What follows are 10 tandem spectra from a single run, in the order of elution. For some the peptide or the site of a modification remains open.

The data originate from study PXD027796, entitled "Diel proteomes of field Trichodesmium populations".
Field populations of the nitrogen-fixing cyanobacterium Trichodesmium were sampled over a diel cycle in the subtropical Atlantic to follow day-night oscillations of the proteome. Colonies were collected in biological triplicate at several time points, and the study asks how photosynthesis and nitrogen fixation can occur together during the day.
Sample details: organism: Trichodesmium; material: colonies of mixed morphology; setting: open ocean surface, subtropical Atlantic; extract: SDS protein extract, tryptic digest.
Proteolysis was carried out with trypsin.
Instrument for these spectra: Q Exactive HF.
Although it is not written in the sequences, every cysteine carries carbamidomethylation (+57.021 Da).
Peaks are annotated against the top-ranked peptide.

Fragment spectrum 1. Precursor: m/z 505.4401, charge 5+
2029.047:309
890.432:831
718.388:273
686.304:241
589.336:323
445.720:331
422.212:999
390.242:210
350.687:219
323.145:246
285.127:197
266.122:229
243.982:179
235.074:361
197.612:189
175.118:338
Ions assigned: 175.12 -> y1; 266.12 -> b2; 285.13 -> b5++; 323.15 -> b3; 350.69 -> y6-H2O++; 390.24 -> y3; 422.21 -> b4; 445.72 -> y8++; 589.34 -> y5; 686.30 -> b13++; 718.39 -> y6; 890.43 -> y8
Assignment: HQGVM[+15.9949]VGMGQKDSYVGDEAQSKR
Probability correct: 90%
Could also be: nothing close

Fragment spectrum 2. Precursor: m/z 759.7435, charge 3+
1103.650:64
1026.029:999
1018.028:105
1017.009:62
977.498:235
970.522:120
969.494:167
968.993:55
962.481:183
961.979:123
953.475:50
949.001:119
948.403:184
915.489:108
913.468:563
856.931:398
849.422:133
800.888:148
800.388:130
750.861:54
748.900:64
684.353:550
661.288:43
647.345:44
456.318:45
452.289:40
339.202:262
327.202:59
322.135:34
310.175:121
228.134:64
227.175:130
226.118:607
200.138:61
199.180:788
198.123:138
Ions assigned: 198.12 -> int(PQ-CO); 199.18 -> a2; 226.12 -> int(PQ); 227.18 -> b2; 310.18 -> y2; 339.20 -> int(IPQ); 452.29 -> b4; 684.35 -> y19+++; 750.86 -> y14++; 800.39 -> y15++; 800.89 -> y15++ isotope; 856.93 -> y16++; 913.47 -> y17++; 948.40 -> y9; 949.00 -> b18++; 968.99 -> y18-NH3++; 977.50 -> y18++; 1026.03 -> y19++
Assignment: LIPQLIVIRPADGNETSGAYK, carrying a sodium ion in place of a proton (+21.982 Da) at an undetermined site
Probability correct: 40%
Could also be: nothing close

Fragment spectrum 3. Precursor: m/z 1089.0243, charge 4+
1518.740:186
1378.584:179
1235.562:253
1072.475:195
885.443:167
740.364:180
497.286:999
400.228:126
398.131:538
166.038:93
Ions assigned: 398.13 -> b4-H2O; 400.23 -> y4; 497.29 -> y5; 740.36 -> y7; 1072.48 -> y10; 1235.56 -> y11; 1518.74 -> y14
Assignment: EGNDLYNEMIESKVINPEN[+0.9840]LSESKVALVYGQM[+15.9949]NEPPGAR isolated at M+1
Probability correct: 15%
Could also be: EGNDLYN[+0.9840]EMIESKVINPENLSESKVALVYGQM[+15.9949]NEPPGAR isolated at M+1 - 15%; EGNDLYNEMIESKVIN[+0.9840]PENLSESKVALVYGQM[+15.9949]NEPPGAR isolated at M+1 - 15%; EGNDLYNEMIESKVINPENLSESKVALVYGQM[+15.9949]NEPPGAR isolated at M+2 - 10%
A deamidated peptide is hard to tell from a heavier isotope of the unmodified one.

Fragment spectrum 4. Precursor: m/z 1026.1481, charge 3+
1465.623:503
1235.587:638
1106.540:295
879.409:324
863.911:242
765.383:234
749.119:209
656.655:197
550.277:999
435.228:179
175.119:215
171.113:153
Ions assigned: 171.11 -> b2; 175.12 -> y1; 550.28 -> y4; 765.38 -> y6; 879.41 -> y7; 1106.54 -> y9; 1235.59 -> y10; 1465.62 -> y12
Assignment: AVYECLRGGLDFTKDDENINSQPFMR isolated at M+1
Probability correct: 90%
Could also be: nothing close

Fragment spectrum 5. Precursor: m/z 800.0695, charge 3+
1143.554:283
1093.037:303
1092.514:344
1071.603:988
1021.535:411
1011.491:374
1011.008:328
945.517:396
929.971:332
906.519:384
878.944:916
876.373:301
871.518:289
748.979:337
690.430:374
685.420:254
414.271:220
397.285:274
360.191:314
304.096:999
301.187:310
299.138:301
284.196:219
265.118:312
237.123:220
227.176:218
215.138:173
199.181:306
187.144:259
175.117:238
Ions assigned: 175.12 -> y1; 187.14 -> a2; 215.14 -> b2; 360.19 -> b3-H2O; 690.43 -> y6; 876.37 -> b7; 878.94 -> y15++; 906.52 -> y8; 1011.01 -> y17++; 1021.54 -> y9; 1092.51 -> y18++
Assignment: LTYYTPDYIPKDTDLLAAFR and a sodium ion in place of a proton (+21.982 Da), position not fixed by the fragments
Probability correct: 40%
Could also be: nothing close

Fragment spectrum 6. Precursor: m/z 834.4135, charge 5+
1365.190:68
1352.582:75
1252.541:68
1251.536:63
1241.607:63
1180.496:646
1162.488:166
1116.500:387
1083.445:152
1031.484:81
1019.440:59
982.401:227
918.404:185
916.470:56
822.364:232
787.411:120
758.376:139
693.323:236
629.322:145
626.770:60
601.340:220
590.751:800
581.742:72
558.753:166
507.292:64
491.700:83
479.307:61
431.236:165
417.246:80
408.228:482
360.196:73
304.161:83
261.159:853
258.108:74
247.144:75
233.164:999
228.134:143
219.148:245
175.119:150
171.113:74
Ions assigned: no ion series assigned
Assignment: unknown

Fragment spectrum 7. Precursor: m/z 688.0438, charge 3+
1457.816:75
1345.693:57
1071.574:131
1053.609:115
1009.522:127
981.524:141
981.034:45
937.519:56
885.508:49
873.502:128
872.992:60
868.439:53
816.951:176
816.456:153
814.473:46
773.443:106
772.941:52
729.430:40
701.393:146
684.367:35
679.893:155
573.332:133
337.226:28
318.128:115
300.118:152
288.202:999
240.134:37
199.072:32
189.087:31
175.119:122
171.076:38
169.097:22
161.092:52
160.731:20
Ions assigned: no ion series assigned
Assignment: unassigned

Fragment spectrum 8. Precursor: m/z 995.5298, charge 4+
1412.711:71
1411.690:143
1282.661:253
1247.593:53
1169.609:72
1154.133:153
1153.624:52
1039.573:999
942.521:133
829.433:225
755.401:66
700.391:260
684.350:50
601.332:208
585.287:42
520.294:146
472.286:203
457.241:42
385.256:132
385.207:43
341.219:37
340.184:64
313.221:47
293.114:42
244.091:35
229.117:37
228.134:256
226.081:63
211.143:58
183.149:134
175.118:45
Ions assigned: 175.12 -> y1; 183.15 -> int(PL-CO); 211.14 -> int(PL); 226.08 -> int(EN-H2O); 228.13 -> b3; 229.12 -> int(ID); 244.09 -> int(EN); 293.11 -> int(YE); 313.22 -> a4; 340.18 -> int(EPL); 341.22 -> b4; 385.21 -> int(ALAE); 385.26 -> y3; 472.29 -> y4; 520.29 -> y9++; 585.29 -> b6; 684.35 -> b7; 755.40 -> b8; 829.43 -> y7; 942.52 -> y8; 1039.57 -> y9; 1153.62 -> b24++; 1282.66 -> y11; 1411.69 -> y12
Assignment: GGIIDEVALAEALKEGKIAGAAIDVYENEPLE[+14.0157]AE[+14.0157]SPLR
Probability correct: 30%
Could also be: nothing close

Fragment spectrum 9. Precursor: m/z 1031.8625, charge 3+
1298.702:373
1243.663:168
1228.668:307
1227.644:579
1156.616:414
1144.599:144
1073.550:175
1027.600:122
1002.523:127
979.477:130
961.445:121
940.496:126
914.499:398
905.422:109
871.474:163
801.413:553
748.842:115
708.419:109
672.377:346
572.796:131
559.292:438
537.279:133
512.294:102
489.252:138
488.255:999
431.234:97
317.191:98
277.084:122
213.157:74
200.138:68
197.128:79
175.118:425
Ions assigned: 175.12 -> y1; 197.13 -> int(PV); 277.08 -> int(M[+15.9949]E); 317.19 -> y3; 431.23 -> y4; 488.26 -> y5; 512.29 -> b6; 537.28 -> b11++; 559.29 -> y6; 572.80 -> b12++; 672.38 -> y7; 708.42 -> b8; 801.41 -> y8; 871.47 -> b9; 914.50 -> y9; 1002.52 -> b10; 1027.60 -> y10; 1073.55 -> b11; 1144.60 -> b12; 1156.62 -> y11; 1243.66 -> b13; 1298.70 -> y13
Assignment: RVGAGAPVYMAAVM[+15.9949]EYLAAEILELAGNAAR
Probability correct: 99%
Could also be: nothing close

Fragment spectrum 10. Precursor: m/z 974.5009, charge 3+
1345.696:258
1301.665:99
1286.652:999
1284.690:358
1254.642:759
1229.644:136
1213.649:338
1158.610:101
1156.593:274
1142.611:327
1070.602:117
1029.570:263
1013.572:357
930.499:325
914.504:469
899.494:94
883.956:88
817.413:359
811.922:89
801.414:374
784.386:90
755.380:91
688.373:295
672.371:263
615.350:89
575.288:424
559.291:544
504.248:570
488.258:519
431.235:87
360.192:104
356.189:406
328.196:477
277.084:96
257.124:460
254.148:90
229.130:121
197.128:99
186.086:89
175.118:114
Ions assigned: 175.12 -> y1; 186.09 -> int(GAG); 229.13 -> y2-NH3; 257.12 -> int(NAA); 328.20 -> a5; 356.19 -> b5; 360.19 -> int(PVY); 431.24 -> y4; 488.26 -> y5; 559.29 -> y6; 672.37 -> y7; 784.39 -> y8-NH3; 801.41 -> y8; 914.50 -> y9
Assignment: VGAGAPVYMAAVMEYLAAEILELAGNAAR
Probability correct: 90%
Could also be: nothing close